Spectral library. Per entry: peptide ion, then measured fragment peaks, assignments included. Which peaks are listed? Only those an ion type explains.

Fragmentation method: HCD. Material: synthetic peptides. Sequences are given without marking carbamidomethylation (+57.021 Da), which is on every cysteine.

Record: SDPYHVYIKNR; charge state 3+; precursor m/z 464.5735
175.071 11 a2
203.066 20 b2
397.220 100 y9+++
398.182 1 internal PYH
417.257 2 y3
435.563 5 y10+++
458.566 7 prec-H2O+++
497.247 1 internal PYHV
530.343 1 y4
546.801 6 y8++
586.819 1 y9-NH3++
595.327 95 y9++
652.839 3 y10++
693.403 2 y5
792.474 1 y6
Estimated probability: 0.99

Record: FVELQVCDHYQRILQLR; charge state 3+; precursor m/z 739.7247
120.081 23 F immonium
175.119 4 y1
219.149 65 a2
229.118 4 internal VE
242.150 3 internal LQ
247.144 35 b2
353.181 3 internal ELQ-H2O
371.192 3 internal ELQ
376.186 27 b3
489.270 5 b4
613.859 31 y9++
614.665 9 y14+++
617.332 4 b5
657.678 22 y15+++
671.374 5 y10++
690.702 8 y16+++
734.050 6 prec-NH3+++
751.388 36 y11++
800.922 46 y12++
855.948 6 y13-H2O++
856.442 16 y13-NH3++
864.951 53 y13++
912.984 3 y14-NH3++
921.493 49 y14++
977.009 11 y15-H2O++
977.506 19 y15-NH3++
986.014 100 y15++
1035.548 6 y16++
Estimated probability: 0.99

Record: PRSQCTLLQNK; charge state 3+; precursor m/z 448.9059
129.102 8 y1-H2O
133.043 7 C(cam) immonium
235.130 10 b4++
251.653 8 y4++
261.156 20 y2
308.195 6 y5++
315.145 23 b5++
356.664 24 b6-H2O++
365.669 25 b6++
371.204 12 y3-H2O
372.187 14 y3-NH3
389.214 20 y3
413.205 9 b7-H2O++
422.211 11 b7++
442.904 7 prec-H2O+++
443.233 10 prec-NH3+++
469.252 25 b4
502.299 100 y4
615.383 51 y5
629.283 12 b5
712.320 8 b6-H2O
716.431 22 y6
730.331 22 b6
843.415 11 b7
Estimated probability: 0.99

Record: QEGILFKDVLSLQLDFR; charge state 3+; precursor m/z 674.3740
120.081 8 F immonium
175.119 7 y1
201.123 6 internal LS
230.113 11 a2
258.108 12 b2
322.187 45 y2
339.682 6 y5++
411.186 13 b4-NH3
428.213 6 b4
437.214 16 y3
456.280 7 internal KDVL
457.241 8 b8-H2O++
506.776 7 b9-H2O++
523.287 7 b5-H2O
524.269 11 b5-NH3
550.298 39 y4
667.376 9 y11++
668.370 100 prec-H2O+++
670.356 10 b6-H2O
678.357 57 y5
740.913 9 y12++
791.440 23 y6
797.453 18 y13++
841.461 10 b15-H2O++
878.472 68 y7
882.510 23 y15++
914.462 11 b8-NH3
947.022 6 y16++
991.557 22 y8
1013.531 20 b9-NH3
1205.651 8 y10
1213.648 5 b11-NH3
Estimated probability: 0.99